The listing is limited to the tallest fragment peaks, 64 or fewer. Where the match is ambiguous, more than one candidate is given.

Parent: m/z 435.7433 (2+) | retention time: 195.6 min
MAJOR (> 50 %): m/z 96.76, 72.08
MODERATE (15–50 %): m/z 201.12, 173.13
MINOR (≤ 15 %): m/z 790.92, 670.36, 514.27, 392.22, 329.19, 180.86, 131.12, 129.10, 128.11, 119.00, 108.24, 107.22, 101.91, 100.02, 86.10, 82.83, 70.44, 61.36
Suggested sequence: VTGVANPGR
Confidence: 0.90
Elemental formula: C36H63N13O12 | Matched intensity: 48% | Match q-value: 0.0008 | Observed mass: 869.472 Da
Identified fragments: 72.08 (immonium V) | 173.13 (a2) | 201.12 (b2) | 514.27 (y5) | 329.19 (y3) | 670.36 (y7)

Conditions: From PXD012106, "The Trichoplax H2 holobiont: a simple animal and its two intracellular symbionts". The analysed material came from Trichoplax sp. H2. Digestion enzyme: trypsin. The peptide ions were fragmented by HCD; the mass spectrometer was Q Exactive.